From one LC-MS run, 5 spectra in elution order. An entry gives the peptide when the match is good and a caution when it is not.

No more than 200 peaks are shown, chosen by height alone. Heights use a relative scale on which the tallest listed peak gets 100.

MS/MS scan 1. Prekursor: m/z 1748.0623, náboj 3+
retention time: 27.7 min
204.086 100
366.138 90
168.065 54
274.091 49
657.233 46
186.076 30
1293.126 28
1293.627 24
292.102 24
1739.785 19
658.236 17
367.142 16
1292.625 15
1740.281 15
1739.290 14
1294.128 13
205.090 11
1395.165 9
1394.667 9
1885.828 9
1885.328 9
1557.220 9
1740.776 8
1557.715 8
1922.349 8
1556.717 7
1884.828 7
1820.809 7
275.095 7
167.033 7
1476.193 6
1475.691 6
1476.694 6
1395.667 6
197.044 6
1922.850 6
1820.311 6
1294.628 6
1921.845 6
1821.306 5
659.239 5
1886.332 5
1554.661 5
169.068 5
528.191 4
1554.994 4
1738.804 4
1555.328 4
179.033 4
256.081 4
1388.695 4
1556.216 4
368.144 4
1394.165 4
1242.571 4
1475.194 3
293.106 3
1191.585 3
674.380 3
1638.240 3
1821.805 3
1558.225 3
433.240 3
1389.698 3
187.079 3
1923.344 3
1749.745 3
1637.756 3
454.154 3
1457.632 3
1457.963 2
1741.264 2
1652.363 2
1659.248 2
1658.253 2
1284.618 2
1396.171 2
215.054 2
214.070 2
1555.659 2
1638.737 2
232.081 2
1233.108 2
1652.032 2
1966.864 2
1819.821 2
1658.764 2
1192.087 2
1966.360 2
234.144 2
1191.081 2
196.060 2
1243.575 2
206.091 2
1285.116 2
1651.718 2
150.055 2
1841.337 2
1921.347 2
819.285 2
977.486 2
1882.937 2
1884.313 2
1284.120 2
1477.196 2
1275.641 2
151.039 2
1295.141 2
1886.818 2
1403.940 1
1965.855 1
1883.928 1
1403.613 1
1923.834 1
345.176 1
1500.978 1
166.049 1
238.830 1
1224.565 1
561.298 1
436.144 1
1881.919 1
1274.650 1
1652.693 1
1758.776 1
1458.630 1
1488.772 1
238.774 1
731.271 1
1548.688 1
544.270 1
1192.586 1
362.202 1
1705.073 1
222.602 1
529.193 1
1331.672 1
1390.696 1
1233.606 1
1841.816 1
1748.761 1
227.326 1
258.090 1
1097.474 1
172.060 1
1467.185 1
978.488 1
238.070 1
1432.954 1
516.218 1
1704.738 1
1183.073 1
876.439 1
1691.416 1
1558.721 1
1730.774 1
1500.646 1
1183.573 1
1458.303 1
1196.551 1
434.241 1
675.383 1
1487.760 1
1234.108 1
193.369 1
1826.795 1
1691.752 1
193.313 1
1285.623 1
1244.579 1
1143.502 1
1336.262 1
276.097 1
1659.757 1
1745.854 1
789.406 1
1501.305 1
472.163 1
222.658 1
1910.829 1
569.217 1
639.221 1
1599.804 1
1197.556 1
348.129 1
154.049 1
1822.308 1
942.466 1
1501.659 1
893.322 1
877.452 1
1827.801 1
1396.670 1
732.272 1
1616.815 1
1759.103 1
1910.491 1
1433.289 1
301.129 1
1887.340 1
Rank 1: NN(+2861.00)ATVHEQVGGPSLTSDLQAQSK (confidence 90%)
Neutral mass: 5241.165 Da
Fragment matches: 204.086 -> HexNAc, 366.138 -> HexHexNAc, 168.065 -> HexNAc-2H2O, 274.091 -> NeuAc-H2O, 657.233 -> HexHexNAcNeuAc, 186.076 -> HexNAc-H2O, 1293.126 -> Y1++ 13C, 1293.627 -> Y1++ 13C2, 292.102 -> NeuAc, 658.236 -> HexHexNAcNeuAc 13C, 367.142 -> HexHexNAc 13C, 1292.625 -> Y1++, 1294.128 -> Y1++ 13C3, 205.090 -> HexNAc 13C, 1395.165 -> Y2++ 13C2, 1394.667 -> Y2++ 13C, 1557.220 -> Y4++ 13C2, 1557.715 -> Y4++ 13C3, 1556.717 -> Y4++ 13C, 275.095 -> NeuAc-H2O 13C, 1476.193 -> Y3++ 13C2, 1475.691 -> Y3++ 13C, 1476.694 -> Y3++ 13C3, 1395.667 -> Y2++ 13C3, 659.239 -> HexHexNAcNeuAc 13C2, 169.068 -> HexNAc-2H2O 13C, 528.191 -> Hex2HexNAc, 1388.695 -> y14, 1556.216 -> Y4++, 368.144 -> HexHexNAc 13C2, 1394.165 -> Y2++, 1475.194 -> Y3++, 293.106 -> NeuAc 13C, 1191.585 -> Y0++ 13C, 674.380 -> y6, 433.240 -> y4, 1389.698 -> y14 13C, 187.079 -> HexNAc-H2O 13C, 1192.087 -> Y0++ 13C2, 234.144 -> y2, 1191.081 -> Y0++, 206.091 -> HexNAc 13C2, 977.486 -> y9, 1882.937 -> y18 13C, 1883.928 -> y18 13C2, 345.176 -> y3-NH3, 561.298 -> y5, 1881.919 -> y18, 1274.650 -> y12, 544.270 -> y5-NH3, 1192.586 -> Y0++ 13C3, 362.202 -> y3, 529.193 -> Hex2HexNAc 13C, 1331.672 -> y13, 1390.696 -> y14 13C2, 978.488 -> y9 13C, 876.439 -> y8, 434.241 -> y4 13C, 675.383 -> y6 13C, 276.097 -> NeuAc-H2O 13C2

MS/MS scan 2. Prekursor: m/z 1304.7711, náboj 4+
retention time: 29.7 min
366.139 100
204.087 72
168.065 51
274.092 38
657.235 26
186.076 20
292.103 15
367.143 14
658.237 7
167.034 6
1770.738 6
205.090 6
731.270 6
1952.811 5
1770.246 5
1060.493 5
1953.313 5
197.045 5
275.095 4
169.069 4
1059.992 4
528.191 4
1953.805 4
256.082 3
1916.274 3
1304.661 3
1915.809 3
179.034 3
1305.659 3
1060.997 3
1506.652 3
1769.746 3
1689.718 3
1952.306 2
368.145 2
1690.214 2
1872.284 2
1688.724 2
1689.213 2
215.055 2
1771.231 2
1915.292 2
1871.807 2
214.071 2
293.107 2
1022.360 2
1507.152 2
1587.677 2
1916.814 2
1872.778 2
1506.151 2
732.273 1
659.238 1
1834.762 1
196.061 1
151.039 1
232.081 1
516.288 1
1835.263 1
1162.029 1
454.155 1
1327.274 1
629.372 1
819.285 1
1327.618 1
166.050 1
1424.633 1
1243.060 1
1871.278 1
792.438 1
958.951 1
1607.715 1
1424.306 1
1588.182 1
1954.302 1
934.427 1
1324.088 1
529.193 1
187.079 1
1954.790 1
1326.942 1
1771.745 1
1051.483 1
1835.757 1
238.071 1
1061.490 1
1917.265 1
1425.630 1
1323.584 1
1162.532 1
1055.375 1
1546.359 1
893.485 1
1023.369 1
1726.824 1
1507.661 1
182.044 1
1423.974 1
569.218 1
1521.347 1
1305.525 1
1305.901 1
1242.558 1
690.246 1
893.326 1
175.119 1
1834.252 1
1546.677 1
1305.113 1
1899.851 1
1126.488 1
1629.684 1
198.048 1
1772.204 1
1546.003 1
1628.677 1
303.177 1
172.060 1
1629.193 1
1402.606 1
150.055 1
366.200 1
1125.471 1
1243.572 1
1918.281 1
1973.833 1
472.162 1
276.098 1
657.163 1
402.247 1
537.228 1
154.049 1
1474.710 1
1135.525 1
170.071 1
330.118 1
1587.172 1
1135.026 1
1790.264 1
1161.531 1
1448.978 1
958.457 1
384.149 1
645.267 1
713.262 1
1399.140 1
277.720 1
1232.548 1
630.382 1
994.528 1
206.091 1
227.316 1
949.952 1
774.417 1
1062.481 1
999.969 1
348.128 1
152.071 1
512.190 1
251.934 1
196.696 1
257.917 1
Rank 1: unknown
Neutral mass: 5215.055 Da

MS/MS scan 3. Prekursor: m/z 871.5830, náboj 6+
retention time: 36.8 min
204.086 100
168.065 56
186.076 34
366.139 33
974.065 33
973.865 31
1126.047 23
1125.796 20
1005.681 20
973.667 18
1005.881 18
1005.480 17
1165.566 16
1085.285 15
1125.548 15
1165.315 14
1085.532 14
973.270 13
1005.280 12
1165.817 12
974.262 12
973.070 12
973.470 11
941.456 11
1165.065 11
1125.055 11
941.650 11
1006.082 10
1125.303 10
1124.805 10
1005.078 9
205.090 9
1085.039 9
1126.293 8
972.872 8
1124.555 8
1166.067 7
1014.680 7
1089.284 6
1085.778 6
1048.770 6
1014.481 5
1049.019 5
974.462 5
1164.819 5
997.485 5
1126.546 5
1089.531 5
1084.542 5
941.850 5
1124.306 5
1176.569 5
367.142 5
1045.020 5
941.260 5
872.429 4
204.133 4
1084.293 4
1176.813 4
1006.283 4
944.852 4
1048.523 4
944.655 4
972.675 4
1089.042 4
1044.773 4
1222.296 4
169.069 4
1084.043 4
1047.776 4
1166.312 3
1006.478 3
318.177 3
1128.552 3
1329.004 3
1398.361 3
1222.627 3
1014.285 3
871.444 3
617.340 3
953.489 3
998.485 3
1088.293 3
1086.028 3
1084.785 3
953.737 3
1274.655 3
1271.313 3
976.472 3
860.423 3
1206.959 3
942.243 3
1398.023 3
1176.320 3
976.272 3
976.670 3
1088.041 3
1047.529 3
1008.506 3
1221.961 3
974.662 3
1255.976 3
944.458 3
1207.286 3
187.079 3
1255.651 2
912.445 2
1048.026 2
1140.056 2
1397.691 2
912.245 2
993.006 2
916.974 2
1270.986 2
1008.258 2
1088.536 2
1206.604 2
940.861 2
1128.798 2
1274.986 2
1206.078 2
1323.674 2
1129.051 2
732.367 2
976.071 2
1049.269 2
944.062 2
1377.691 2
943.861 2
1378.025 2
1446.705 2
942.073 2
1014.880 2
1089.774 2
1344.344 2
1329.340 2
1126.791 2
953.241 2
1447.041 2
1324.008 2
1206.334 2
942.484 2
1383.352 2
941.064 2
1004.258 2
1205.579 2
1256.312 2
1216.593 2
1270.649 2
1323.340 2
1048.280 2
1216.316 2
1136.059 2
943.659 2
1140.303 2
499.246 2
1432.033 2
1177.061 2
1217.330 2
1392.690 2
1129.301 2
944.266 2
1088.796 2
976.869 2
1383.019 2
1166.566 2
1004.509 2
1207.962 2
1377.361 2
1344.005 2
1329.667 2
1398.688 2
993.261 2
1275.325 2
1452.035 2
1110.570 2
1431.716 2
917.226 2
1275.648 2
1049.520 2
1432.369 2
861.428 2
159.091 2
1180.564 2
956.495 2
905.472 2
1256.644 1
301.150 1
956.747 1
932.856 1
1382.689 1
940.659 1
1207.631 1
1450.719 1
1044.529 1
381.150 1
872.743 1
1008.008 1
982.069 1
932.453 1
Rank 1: unassigned
Neutral mass: 5223.454 Da

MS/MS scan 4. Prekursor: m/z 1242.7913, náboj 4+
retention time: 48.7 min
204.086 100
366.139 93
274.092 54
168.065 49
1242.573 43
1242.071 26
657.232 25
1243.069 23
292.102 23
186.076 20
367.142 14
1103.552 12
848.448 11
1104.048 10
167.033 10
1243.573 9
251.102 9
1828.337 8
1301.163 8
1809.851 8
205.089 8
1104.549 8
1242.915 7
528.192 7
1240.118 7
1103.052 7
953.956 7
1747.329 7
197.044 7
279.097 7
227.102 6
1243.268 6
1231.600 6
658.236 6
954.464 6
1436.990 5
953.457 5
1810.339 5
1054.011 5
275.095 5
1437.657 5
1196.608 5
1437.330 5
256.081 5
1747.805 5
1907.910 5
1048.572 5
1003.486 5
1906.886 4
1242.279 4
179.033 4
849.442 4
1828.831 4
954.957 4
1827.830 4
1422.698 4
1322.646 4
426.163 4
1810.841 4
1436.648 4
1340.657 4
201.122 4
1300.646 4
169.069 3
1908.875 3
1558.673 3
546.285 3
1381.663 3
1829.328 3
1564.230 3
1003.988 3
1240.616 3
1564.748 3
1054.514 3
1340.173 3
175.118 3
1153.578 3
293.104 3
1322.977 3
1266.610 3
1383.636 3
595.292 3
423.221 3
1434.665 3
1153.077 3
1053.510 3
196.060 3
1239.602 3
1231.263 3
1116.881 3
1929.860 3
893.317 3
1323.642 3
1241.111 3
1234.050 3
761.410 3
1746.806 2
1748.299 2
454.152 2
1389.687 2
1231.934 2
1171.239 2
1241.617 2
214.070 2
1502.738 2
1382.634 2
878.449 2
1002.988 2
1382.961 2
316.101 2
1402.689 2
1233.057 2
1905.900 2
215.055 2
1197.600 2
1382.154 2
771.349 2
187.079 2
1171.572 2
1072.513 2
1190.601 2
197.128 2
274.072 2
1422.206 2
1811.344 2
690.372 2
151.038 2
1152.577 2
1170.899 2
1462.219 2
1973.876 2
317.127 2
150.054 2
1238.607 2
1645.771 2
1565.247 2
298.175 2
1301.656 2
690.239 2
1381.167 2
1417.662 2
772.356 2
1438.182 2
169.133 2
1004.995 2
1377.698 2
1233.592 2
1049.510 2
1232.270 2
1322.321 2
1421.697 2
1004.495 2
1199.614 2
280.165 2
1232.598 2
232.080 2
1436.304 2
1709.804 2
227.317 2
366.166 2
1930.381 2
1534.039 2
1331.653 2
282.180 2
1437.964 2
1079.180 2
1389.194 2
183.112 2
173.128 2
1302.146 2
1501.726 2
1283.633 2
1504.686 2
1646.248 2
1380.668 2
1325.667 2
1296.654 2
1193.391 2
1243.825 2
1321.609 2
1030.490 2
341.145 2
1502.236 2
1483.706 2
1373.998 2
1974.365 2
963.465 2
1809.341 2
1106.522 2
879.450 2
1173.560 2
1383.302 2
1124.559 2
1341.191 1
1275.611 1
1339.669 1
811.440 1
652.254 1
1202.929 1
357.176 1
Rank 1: GC(+57.02)VLLSYLN(+2569.90)ETVTVSASLESVR selected as M+1 (confidence 90%)
Neutral mass: 4967.136 Da (M+1 peak)
Fragment matches: 204.086 -> HexNAc, 366.139 -> HexHexNAc, 274.092 -> NeuAc-H2O, 168.065 -> HexNAc-2H2O, 657.232 -> HexHexNAcNeuAc, 292.102 -> NeuAc, 186.076 -> HexNAc-H2O, 367.142 -> HexHexNAc 13C, 848.448 -> y8, 251.102 -> int. SY, 205.089 -> HexNAc 13C, 528.192 -> Hex2HexNAc, 658.236 -> HexHexNAcNeuAc 13C, 275.095 -> NeuAc-H2O 13C, 1048.572 -> y10, 1003.486 -> b9-NH3, 201.122 -> int. LS, 1300.646 -> Y1++, 169.069 -> HexNAc-2H2O 13C, 1564.230 -> Y4++, 175.118 -> y1, 293.104 -> NeuAc 13C, 761.410 -> y7, 187.079 -> HexNAc-H2O 13C, 690.372 -> y6, 317.127 -> b3, 1377.698 -> y13, 1233.592 -> b11-NH3, 1004.495 -> b9-NH3 13C, 1331.653 -> b12-H2O, 183.112 -> int. LS-H2O, 173.128 -> int. LS-CO, 357.176 -> int. LNE

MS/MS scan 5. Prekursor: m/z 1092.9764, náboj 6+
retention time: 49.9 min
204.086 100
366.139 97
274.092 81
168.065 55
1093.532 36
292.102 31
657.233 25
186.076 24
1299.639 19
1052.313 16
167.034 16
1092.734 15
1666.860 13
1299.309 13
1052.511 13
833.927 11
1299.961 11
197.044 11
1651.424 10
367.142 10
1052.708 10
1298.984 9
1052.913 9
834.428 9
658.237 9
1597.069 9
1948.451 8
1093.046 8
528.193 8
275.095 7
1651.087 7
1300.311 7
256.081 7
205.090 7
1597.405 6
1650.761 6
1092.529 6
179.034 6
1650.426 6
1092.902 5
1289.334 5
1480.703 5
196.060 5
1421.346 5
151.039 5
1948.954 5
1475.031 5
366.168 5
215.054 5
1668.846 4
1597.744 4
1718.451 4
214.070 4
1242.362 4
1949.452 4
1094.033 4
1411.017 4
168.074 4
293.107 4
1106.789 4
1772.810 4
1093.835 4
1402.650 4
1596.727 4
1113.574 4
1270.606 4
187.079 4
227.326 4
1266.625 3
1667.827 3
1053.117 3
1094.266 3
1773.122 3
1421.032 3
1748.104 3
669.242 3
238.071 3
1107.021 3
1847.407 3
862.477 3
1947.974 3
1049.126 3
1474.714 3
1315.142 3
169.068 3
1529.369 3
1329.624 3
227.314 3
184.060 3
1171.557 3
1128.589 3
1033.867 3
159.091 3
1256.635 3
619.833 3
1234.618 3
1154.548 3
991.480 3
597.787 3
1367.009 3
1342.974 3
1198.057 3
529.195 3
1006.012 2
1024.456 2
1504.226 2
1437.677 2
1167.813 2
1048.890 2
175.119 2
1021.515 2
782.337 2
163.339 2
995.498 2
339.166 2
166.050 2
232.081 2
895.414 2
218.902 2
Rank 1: ADTHDEILEGLNFN(+2861.00)LTEIPEAQIHEGFQELLR (confidence 90%)
Neutral mass: 6551.815 Da
Fragment matches: 204.086 -> HexNAc, 366.139 -> HexHexNAc, 274.092 -> NeuAc-H2O, 168.065 -> HexNAc-2H2O, 292.102 -> NeuAc, 657.233 -> HexHexNAcNeuAc, 186.076 -> HexNAc-H2O, 1299.639 -> Y1+++ 13C2, 1666.860 -> y14, 1299.309 -> Y1+++ 13C, 833.927 -> y14++, 367.142 -> HexHexNAc 13C, 1298.984 -> Y1+++, 834.428 -> y14++ 13C, 658.237 -> HexHexNAcNeuAc 13C, 528.193 -> Hex2HexNAc, 275.095 -> NeuAc-H2O 13C, 205.090 -> HexNAc 13C, 293.107 -> NeuAc 13C, 187.079 -> HexNAc-H2O 13C, 669.242 -> b6, 862.477 -> y7, 1947.974 -> Y1++, 1474.714 -> Y4+++, 169.068 -> HexNAc-2H2O 13C, 1128.589 -> y9, 597.787 -> b11++, 529.195 -> Hex2HexNAc 13C, 1024.456 -> b9, 1437.677 -> b13-H2O, 175.119 -> y1, 782.337 -> b7, 895.414 -> b8

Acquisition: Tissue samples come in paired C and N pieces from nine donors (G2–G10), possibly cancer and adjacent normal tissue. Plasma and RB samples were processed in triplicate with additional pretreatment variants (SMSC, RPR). Sample conditions: material: plasma. Proteolysis: trypsin. Which fragmentation method? HCD.